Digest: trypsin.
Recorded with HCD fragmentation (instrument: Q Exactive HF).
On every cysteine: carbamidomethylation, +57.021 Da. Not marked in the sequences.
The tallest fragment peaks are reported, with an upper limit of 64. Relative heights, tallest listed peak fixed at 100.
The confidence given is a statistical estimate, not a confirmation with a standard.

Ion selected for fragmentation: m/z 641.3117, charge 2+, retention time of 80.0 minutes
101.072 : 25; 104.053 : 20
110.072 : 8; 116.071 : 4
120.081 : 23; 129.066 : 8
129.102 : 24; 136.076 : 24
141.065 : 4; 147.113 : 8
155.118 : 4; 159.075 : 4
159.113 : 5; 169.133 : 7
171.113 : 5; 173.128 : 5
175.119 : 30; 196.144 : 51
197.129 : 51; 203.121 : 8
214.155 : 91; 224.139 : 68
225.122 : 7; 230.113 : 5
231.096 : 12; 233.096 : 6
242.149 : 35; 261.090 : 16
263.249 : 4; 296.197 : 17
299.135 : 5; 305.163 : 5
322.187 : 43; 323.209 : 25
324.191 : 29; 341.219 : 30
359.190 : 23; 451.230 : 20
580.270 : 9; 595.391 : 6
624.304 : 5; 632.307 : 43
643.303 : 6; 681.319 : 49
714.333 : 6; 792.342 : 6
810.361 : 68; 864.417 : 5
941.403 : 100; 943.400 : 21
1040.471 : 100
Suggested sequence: QLVMETEEFR
Confidence: high
Modified residues: none; Elemental formula: C55H88N14O19S; Theoretical neutral mass: 1280.6071 Da; Error: +1.4 ppm; Matched intensity: 74%; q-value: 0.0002
Peak assignments: a1 at 101.07, M immonium at 104.05, F immonium at 120.08, y1 at 175.12, a2 at 214.16, b2-H2O at 224.14, b2-NH3 at 225.12, ET internal at 231.10, ME-CO internal at 233.10, b2 at 242.15, ME internal at 261.09, y2-NH3 at 305.16, y2 at 322.19, b3-H2O at 323.21, b3-NH3 at 324.19, b3 at 341.22, y3 at 451.23, y4 at 580.27, p-H2O^2 at 632.31, y5 at 681.32, y6-H2O at 792.34, y6 at 810.36, y7 at 941.40, b8-NH3 at 943.40, y8 at 1040.47